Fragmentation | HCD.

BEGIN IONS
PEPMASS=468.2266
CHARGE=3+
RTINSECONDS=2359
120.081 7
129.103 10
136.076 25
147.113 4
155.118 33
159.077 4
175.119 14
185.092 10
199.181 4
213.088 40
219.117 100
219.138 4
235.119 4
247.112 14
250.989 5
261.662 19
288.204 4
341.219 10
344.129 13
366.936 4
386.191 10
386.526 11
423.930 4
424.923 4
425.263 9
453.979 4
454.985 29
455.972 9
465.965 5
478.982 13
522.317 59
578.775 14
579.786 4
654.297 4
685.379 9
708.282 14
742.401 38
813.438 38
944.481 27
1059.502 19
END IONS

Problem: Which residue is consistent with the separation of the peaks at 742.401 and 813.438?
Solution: Here the gap is 71.037, a match for alanine (A) with its residue mass of 71.037.

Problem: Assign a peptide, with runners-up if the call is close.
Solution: M(ox)VPDMAGYPHIR
Est. probability: 0.99
Also possible: -

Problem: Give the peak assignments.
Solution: immonium Y = 136.076; y1+ = 175.119; int PD-CO = 185.092; int PD = 213.088; a2+ = 219.117; int PH = 235.119; b2+ = 247.112; y4++ = 261.662; y2+ = 288.204; int PDM = 344.129; y10+++ = 386.191; y10+++ isotope = 386.526; y3+ = 425.263; y4+ = 522.317; b7-CH4SO+ = 654.297; y5+ = 685.379; y6+ = 742.401; y7+ = 813.438; y8+ = 944.481; y9+ = 1059.502